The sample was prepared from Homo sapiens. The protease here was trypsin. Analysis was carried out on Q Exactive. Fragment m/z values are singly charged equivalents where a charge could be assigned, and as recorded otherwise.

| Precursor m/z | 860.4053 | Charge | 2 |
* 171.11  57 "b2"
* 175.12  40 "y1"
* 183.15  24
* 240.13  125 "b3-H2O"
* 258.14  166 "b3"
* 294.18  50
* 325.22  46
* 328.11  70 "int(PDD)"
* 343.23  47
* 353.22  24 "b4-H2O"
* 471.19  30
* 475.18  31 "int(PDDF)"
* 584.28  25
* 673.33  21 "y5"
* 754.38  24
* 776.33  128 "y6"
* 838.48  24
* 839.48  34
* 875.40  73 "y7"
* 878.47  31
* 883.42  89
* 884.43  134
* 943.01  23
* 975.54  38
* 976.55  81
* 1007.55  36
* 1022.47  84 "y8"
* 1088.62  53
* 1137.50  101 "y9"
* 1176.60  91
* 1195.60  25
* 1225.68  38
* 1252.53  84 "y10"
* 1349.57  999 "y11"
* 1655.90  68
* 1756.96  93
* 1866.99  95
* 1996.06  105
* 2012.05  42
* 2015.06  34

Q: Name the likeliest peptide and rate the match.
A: LGSLPDDFVCYFTSR
P(correct): 99%

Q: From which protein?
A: Serine/threonine-protein kinase/endoribonuclease IRE1 (ERN1, O75460), residues 922 to 936.

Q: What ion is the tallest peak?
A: The annotation at m/z 1349.57 is y11, which stands for the last 11 residues (PDDFVCYFTSR), charge 1+.